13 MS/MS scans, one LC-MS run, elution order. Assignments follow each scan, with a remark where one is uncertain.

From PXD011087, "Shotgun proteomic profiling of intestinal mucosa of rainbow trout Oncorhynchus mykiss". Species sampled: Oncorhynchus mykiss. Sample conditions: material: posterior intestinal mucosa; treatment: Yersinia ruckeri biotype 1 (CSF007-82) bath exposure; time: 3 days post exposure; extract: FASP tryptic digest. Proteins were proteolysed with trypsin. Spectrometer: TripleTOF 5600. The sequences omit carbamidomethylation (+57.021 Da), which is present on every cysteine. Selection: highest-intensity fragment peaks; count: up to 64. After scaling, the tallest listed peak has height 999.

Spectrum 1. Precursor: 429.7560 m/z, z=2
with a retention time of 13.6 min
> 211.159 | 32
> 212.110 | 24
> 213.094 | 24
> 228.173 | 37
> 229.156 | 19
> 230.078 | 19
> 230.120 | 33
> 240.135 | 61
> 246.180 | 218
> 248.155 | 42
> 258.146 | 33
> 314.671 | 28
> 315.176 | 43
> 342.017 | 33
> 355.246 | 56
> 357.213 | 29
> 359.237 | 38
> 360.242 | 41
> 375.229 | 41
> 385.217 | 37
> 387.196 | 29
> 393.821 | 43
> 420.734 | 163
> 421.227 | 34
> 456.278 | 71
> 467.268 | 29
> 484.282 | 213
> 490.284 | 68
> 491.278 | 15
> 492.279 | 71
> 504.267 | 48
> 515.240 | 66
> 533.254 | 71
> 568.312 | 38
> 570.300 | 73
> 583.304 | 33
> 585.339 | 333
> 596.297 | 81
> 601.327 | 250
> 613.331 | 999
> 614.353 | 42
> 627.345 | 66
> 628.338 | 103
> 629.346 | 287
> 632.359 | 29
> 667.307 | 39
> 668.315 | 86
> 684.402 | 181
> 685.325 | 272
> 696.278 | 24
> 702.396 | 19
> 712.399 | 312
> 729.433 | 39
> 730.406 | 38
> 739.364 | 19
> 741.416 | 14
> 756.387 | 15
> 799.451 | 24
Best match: RVVEEVK (0.90)
Labelled peaks: b5 613.331 | a5 585.339 | b6 712.399 | y2 246.180 | b4 484.282 | y6-H2O 684.402 | b5-NH3 596.297 | b3 355.246 | y4 504.267 | y3 375.229 | b4-NH3 467.268 | y3-H2O 357.213 | y6 702.396 | y2-NH3 229.156

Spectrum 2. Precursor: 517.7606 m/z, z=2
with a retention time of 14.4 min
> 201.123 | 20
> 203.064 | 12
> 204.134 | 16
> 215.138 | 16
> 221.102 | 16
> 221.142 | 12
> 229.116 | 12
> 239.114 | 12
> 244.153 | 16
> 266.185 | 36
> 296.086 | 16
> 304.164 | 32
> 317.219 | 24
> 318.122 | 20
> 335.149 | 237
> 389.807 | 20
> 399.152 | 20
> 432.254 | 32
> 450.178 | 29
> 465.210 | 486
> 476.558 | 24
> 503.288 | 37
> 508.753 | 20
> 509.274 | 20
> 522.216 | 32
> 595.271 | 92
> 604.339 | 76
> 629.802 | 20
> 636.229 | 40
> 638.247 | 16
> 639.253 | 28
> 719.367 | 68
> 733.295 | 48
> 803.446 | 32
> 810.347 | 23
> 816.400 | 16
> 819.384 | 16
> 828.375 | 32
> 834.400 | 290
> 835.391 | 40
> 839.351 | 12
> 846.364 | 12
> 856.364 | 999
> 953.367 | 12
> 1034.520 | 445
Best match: SLDDTAKER (0.99)
Labelled peaks: y7 834.400 | y5 604.339 | y6 719.367 | y4 503.288 | y2 304.164 | y3 432.254 | b2 201.123 | precursor-H2O²⁺ 508.753 | y7-H2O 816.400

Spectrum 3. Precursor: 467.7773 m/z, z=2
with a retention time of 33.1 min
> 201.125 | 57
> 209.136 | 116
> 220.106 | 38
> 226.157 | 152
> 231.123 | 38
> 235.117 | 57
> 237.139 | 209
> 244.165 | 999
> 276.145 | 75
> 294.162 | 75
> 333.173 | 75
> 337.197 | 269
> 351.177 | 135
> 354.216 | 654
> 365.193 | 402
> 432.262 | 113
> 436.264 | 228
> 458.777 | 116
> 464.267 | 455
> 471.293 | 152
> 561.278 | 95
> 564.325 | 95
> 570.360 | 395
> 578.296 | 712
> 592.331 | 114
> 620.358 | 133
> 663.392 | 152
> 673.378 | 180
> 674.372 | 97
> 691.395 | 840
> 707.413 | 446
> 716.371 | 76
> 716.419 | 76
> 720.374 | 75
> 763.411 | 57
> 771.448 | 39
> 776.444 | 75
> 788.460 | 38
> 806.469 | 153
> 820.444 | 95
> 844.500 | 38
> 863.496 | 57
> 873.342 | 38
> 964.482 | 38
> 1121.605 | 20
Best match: AGVHVNLPK (0.99)
Labelled peaks: y2 244.165 | b7 691.395 | b6 578.296 | y6²⁺ 354.216 | b5 464.267 | y6 707.413 | b4 365.193 | y5 570.360 | b7-H2O²⁺ 337.197 | a5 436.264 | b7-H2O 673.378 | y2-H2O 226.157 | y4 471.293 | a7 663.392 | HVN internal 351.177 | precursor-H2O²⁺ 458.777 | y8²⁺ 432.262 | b7-NH3 674.372 | b6-NH3 561.278 | y8 863.496

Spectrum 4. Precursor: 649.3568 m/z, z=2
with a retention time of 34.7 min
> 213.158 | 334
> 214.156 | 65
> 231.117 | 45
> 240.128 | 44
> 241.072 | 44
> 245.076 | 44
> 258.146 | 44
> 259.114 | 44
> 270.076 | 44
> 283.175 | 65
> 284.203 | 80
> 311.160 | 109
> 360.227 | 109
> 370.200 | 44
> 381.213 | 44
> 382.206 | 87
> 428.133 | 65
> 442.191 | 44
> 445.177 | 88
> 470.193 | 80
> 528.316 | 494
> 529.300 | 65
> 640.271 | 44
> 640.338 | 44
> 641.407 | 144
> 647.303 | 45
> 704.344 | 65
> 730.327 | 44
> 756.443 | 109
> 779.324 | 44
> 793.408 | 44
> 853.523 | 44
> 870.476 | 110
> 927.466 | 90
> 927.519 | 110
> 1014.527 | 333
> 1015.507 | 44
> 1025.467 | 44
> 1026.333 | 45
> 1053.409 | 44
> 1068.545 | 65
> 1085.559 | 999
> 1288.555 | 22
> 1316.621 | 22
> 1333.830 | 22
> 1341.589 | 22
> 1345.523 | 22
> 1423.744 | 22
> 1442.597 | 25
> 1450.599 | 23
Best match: VIASGNDLPAAAAK (0.90)
Labelled peaks: y12 1085.559 | y6 528.316 | b2 213.158 | y11 1014.527 | y7 641.407 | y9 870.476 | y4 360.227 | y8 756.443 | b3 284.203 | y12-NH3 1068.545 | y8-NH3²⁺ 370.200

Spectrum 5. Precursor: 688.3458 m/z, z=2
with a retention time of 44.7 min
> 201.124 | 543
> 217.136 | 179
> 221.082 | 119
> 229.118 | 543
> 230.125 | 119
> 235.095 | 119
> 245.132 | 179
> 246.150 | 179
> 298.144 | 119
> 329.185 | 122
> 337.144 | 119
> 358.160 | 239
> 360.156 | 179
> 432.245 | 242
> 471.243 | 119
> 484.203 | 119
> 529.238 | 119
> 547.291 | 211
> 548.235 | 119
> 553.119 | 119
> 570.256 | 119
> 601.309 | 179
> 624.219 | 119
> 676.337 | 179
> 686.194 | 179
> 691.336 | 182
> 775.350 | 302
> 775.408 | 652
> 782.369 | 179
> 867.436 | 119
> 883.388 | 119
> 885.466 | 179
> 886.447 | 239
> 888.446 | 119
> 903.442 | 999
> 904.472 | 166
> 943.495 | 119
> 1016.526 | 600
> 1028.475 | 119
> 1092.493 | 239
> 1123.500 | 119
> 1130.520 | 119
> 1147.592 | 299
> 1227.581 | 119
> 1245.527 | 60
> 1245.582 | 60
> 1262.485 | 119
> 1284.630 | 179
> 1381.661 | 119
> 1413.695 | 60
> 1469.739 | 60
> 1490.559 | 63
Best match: DLMIQVEDERK (0.99)
Labelled peaks: y7 903.442 | y6 775.408 | y8 1016.526 | a2 201.124 | b2 229.118 | y9 1147.592 | y7-NH3 886.447 | y4 547.291 | b3 360.156 | b5 601.309 | y5 676.337 | y7-H2O 885.466

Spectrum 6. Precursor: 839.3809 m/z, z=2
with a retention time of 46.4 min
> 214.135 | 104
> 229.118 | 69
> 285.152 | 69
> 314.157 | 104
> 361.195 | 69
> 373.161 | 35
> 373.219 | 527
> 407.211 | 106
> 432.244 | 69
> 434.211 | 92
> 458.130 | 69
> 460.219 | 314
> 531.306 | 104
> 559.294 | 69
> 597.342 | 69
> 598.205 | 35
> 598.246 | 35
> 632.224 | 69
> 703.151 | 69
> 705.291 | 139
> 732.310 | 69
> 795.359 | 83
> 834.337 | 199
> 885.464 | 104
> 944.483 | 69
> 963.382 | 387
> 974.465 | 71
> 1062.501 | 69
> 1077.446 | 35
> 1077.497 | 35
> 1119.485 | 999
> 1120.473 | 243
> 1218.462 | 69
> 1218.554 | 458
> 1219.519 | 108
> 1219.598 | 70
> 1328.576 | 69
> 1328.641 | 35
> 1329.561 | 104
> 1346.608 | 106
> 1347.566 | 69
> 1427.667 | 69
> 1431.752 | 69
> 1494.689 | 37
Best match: SPFQVGVEEGCDPTR (0.99)
Labelled peaks: y10 1119.485 | y3 373.219 | y11 1218.554 | y8 963.382 | b4 460.219 | y7 834.337 | y6 705.291 | y12 1346.608 | y12-NH3 1329.561 | VE internal 229.118 | b5 559.294 | y12-H2O 1328.576

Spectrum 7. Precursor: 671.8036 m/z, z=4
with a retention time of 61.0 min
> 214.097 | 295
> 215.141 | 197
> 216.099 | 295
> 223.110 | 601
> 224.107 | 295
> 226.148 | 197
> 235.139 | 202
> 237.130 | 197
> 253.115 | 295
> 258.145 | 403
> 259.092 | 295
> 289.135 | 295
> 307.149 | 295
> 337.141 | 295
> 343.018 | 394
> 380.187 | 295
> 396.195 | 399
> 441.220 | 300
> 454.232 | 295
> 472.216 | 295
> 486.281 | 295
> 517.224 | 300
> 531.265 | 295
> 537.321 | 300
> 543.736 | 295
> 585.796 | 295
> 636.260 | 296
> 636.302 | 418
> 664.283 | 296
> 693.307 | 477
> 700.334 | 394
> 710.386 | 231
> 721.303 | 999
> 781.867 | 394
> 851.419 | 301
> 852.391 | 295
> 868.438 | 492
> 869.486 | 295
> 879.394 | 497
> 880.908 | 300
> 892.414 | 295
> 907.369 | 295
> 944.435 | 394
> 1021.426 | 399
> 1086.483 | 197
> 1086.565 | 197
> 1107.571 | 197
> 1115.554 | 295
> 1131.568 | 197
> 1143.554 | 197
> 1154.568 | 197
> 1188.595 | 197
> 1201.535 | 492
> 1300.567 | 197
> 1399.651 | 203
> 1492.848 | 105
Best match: RCEAFGWNTYVVDGHDVEELCK (0.99)
Labelled peaks: b6 721.303 | y10 1201.535 | b8 1021.426 | y12²⁺ 700.334 | y13²⁺ 781.867 | b4 517.224 | y15-NH3²⁺ 880.908 | b5 664.283 | y2-H2O 289.135 | y2 307.149 | y6-H2O²⁺ 380.187 | y4-H2O 531.265 | y7 892.414 | y12 1399.651 | y9 1086.483 | y11 1300.567

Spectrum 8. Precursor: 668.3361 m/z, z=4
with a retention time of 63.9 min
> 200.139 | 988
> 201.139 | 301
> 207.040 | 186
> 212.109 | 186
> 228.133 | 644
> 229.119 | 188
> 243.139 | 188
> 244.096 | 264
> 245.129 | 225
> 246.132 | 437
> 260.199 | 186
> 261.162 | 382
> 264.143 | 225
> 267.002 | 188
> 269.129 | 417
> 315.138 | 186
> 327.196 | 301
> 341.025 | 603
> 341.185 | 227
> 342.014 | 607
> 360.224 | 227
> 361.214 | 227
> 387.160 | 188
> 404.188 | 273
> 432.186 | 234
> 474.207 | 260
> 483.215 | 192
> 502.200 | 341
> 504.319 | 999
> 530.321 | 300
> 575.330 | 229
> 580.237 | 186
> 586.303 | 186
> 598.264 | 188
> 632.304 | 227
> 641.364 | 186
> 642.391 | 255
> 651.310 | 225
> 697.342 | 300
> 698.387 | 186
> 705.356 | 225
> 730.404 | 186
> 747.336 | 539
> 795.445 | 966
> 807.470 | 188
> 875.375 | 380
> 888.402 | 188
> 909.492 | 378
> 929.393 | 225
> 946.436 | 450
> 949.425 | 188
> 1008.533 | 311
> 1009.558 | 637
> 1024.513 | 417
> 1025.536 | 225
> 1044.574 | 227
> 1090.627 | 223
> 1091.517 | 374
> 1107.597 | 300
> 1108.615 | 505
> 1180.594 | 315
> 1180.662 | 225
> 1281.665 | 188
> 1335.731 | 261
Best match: TTPNGYSLDQAIQTGVDNPGHPFIK (0.90)
Labelled peaks: y4 504.319 | y7 795.445 | y9 1024.513 | y8 909.492 | y11 1180.594 | PNGY internal 432.186 | PNGYSL internal 632.304 | y6-NH3²⁺ 341.185 | y13²⁺ 705.356 | b9 949.425 | y12 1281.665 | y2 260.199 | y5 641.364 | y6 698.387

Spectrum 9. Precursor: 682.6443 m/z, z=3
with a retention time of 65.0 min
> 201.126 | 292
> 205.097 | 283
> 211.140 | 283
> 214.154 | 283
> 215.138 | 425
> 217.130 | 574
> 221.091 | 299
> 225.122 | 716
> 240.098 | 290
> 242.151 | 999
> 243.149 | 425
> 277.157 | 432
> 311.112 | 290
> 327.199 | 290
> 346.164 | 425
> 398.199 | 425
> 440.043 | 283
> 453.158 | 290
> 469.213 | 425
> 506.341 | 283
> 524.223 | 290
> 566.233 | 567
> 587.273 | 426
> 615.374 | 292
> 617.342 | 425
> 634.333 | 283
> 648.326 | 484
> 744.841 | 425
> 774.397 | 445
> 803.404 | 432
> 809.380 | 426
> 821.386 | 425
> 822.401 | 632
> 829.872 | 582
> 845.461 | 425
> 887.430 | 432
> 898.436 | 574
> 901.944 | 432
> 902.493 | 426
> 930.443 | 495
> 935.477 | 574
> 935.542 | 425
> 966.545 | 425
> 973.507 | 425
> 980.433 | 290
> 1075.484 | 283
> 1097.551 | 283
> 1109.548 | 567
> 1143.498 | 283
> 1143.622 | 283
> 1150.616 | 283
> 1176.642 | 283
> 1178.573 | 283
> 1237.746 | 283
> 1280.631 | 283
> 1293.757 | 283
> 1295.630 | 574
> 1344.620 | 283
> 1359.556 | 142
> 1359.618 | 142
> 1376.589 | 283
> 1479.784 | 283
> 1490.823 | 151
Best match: NSWGLEWGDKGYIM[Oxidation]MSR (0.50) / NSWGLEWGDKGYIMM[Oxidation]SR (0.35)
Positional isomers that this scan does not fully resolve.
Labelled peaks (top candidate): y14²⁺ 829.872 | y10-CH4SO 1109.548 | b10²⁺ 587.273 | y12²⁺ 744.841 | y14-NH3²⁺ 821.386 | b12-NH3 1376.589 | y11 1359.618

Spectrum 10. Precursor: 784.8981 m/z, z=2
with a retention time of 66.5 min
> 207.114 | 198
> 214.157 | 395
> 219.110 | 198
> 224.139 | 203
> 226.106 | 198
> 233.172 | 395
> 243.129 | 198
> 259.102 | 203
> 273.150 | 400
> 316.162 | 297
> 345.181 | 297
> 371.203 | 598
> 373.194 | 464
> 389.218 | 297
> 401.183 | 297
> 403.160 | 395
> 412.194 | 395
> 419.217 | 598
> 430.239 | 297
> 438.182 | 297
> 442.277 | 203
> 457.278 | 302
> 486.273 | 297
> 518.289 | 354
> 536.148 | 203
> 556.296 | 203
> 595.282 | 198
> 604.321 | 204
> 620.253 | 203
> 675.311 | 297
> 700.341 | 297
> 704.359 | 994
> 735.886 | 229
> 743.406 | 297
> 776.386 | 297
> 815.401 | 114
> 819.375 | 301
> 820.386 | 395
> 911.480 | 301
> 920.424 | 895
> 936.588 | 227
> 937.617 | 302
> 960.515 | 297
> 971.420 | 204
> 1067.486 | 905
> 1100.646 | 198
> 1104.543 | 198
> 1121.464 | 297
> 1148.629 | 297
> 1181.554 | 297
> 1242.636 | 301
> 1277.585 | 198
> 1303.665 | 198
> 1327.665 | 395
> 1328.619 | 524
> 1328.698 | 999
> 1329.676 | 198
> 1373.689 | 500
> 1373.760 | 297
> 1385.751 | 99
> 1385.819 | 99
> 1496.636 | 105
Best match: QLFLFTDGEVGNTK (0.99)
Labelled peaks: y7 704.359 | y10 1067.486 | y9 920.424 | b3-H2O 371.203 | y4 419.217 | a2 214.157 | y12 1327.665 | y5 518.289 | y8 819.375 | y3-NH3 345.181 | b3 389.218 | y8-H2O²⁺ 401.183 | precursor-NH3²⁺ 776.386 | b2-H2O 224.139

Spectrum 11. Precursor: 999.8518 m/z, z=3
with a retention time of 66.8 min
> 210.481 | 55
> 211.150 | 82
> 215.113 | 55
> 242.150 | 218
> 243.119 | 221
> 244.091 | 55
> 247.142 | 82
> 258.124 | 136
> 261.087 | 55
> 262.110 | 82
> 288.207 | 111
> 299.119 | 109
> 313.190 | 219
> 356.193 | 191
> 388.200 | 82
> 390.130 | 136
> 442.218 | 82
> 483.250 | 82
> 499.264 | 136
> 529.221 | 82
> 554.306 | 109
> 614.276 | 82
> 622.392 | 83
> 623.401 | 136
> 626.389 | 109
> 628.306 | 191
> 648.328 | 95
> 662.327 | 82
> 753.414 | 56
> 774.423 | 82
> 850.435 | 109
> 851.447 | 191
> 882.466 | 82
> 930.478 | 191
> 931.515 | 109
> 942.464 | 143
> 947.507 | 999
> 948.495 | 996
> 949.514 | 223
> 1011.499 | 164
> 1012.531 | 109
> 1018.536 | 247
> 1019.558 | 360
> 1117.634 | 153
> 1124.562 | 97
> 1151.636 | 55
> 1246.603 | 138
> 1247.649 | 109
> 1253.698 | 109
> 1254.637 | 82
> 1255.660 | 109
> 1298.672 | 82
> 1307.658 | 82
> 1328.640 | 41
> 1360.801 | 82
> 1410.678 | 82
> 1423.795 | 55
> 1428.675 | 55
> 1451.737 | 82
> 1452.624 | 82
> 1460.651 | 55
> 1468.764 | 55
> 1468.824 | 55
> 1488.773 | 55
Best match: AAVAWEPSKPLVMEEIEVAPPQAHEIR (0.90)
Labelled peaks: y8 947.507 | y9 1018.536 | b4 313.190 | b3 242.150 | b6 628.306 | y8-NH3 930.478 | MEE internal 390.130 | b5 499.264 | y2 288.207 | y4 554.306 | PSKPLV internal 622.392 | y6 753.414 | y13 1488.773

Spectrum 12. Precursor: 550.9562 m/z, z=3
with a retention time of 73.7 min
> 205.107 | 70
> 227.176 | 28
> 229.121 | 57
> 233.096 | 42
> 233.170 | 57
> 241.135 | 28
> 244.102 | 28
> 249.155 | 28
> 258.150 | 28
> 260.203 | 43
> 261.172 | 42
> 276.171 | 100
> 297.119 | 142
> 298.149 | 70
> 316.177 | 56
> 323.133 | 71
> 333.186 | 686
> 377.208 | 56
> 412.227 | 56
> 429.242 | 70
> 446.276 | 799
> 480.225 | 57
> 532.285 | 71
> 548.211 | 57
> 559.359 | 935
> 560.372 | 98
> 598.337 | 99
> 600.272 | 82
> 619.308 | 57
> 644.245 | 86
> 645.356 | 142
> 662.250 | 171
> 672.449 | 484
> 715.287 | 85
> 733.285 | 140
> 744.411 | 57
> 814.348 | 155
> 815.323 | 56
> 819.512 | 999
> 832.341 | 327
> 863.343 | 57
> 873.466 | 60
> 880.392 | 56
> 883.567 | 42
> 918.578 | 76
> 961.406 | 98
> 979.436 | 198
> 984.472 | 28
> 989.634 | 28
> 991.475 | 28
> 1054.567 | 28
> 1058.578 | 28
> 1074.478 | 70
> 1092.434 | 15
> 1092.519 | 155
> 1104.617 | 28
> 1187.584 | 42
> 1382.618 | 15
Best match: TMEGQDAVFIILGTR (0.99)
Labelled peaks: y7 819.512 | y5 559.359 | y4 446.276 | y3 333.186 | y6 672.449 | b8 832.341 | b9 979.436 | b6 662.250 | b10 1092.519 | b8-H2O 814.348 | y12²⁺ 645.356 | b7 733.285 | y2 276.171 | b9-H2O 961.406 | b6-H2O 644.245 | y8 918.578 | y4-NH3 429.242 | b10-H2O 1074.478 | b8-NH3 815.323 | b2 233.096 | b11-H2O 1187.584 | II internal 227.176

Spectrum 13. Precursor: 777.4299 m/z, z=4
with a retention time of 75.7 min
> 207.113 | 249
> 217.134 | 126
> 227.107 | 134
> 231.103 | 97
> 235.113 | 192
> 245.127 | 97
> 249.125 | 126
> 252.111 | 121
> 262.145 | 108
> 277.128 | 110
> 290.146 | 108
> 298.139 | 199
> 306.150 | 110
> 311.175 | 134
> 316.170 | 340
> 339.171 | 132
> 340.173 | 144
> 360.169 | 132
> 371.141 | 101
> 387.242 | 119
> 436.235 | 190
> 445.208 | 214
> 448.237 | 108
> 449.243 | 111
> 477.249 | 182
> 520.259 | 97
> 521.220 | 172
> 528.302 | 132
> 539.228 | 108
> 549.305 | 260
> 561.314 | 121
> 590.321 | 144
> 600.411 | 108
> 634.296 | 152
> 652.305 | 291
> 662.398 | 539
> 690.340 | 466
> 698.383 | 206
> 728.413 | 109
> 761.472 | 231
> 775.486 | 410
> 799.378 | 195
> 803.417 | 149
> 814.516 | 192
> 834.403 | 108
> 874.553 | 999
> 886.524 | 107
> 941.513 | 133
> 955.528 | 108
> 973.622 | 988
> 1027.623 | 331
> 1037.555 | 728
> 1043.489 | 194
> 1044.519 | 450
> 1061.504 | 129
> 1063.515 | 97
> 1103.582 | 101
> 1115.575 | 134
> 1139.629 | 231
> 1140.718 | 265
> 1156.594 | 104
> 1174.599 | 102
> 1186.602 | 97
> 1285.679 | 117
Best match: ILAHNLIVVVAAYFPAEFTPEIHLSVDK (0.90)
Labelled peaks: b8 874.553 | b9 973.622 | y9 1037.555 | b6 662.398 | b7 775.486 | b5 549.305 | b21-H2O²⁺ 1139.629 | FPAE internal 445.208 | y6 698.383 | PAE internal 298.139 | y5 561.314 | y11 1285.679 | y4 448.237